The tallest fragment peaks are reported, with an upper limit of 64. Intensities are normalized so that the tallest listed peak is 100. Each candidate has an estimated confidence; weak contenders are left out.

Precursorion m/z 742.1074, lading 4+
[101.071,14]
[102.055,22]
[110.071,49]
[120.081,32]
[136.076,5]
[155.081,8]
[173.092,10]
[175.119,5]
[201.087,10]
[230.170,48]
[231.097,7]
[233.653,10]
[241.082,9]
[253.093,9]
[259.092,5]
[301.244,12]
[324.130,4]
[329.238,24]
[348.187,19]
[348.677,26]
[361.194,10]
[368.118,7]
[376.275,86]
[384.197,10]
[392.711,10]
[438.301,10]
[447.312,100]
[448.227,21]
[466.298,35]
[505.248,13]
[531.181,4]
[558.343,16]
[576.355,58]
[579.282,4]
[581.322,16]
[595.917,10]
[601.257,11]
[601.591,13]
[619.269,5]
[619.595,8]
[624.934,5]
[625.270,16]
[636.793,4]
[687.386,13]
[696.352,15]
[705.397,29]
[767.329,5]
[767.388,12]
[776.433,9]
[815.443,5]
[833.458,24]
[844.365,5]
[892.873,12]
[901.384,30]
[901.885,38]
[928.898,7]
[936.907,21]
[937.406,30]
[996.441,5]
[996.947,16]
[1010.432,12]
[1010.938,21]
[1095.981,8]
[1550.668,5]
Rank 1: (tmt)-VHN(deam)DAQNFDYDHDAFLGAEEAK(tmt), 99%
Formula: C125[13C]8H191N31[15N]2O44
Precursor mass error: +2.5 ppm
Share of listed intensity explained: 87%
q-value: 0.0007
Protein match: Calumenin (Calu, O35783)
Order not shown by the fragments: F8-D13
Annotated peaks:
376.28 y1+
447.31 y2+
576.36 y3+
705.40 y4+
776.43 y5+
833.46 y6+
329.24 b1+
466.30 b2+
233.65 b2++
581.32 b3+
696.35 b4+
348.68 b4++
767.39 b5+
384.20 b5++
448.23 b6++
505.25 b7++
901.38 b13++
601.26 b13+++
936.91 b14++
624.93 b14+++
1010.43 b15++
558.34 y3-H2O+
687.39 y4-H2O+
815.44 y6-H2O+
892.87 b13-NH3++
301.24 a1+
438.30 a2+
173.09 int(AE-CO)
201.09 int(AE)
231.10 int(EE-CO)
241.08 int(EE-H2O)
253.09 int(HN(deam))
259.09 int(EE)
324.13 int(HDA)
368.12 int(HN(deam)D)
531.18 int(DYDH)
101.07 Imm-Q
102.06 Imm-E
110.07 Imm-H
120.08 Imm-F
136.08 Imm-Y
230.17 intact tag
601.59 b13+++ 13C
901.89 b13++ 13C
937.41 b14++ 13C
1010.94 b15++ 13C

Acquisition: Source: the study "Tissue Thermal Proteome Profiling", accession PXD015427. Material from Rattus norvegicus was analysed. Protein digestion was performed with trypsin. Which instrument and fragmentation? Q Exactive and HCD.